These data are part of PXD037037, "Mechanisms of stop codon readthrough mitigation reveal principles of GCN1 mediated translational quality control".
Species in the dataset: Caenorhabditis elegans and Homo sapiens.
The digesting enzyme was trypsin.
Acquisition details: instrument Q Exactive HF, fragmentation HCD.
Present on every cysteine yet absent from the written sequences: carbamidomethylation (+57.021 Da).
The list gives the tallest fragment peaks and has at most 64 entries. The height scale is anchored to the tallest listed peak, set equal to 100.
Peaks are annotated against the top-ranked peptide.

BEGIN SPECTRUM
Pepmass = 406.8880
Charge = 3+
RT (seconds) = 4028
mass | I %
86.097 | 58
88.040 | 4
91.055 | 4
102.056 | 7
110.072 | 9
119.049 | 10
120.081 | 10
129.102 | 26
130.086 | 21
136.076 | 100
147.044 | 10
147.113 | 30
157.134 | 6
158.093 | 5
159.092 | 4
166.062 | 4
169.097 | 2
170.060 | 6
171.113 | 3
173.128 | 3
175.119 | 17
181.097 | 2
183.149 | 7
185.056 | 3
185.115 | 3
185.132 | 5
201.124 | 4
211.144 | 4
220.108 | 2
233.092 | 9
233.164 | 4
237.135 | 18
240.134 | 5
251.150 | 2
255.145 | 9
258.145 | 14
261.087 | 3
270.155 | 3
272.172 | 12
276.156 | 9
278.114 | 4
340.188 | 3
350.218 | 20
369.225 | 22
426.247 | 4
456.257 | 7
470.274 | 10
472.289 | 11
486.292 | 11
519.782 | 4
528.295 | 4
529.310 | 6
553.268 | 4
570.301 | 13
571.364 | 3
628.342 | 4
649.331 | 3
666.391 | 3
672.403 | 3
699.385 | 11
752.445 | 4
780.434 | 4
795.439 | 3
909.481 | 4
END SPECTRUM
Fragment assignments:
  136.076 imm(Y)
  86.097 imm(L/I)
  147.113 y1
  129.102 y1-H2O
  130.086 y1-NH3
  258.145 y2-H2O
  486.292 y4
  276.156 y2
  102.056 imm(E)
  456.257 internal-ALRD
  183.149 internal-PL-CO
  528.295 y9++
  88.040 imm(D)
  519.782 y9-NH3++
  278.114 b2
  211.144 internal-PL
  340.188 internal-PLE
  261.087 b2-NH3
Peptide call: YNALRDPLEK
How sure: almost certain
Chemical formula: C54H87N15O17 | Theoretical neutral mass: 1217.6404 Da | Mass error: +1.4 ppm | Matched intensity: 51% | Backbone bonds with an ion: 5 of 9 | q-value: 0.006 | Species: Caenorhabditis elegans | Neutral mass: 1217.642 Da | Stretches of unproven order: A3-D6, P7-L8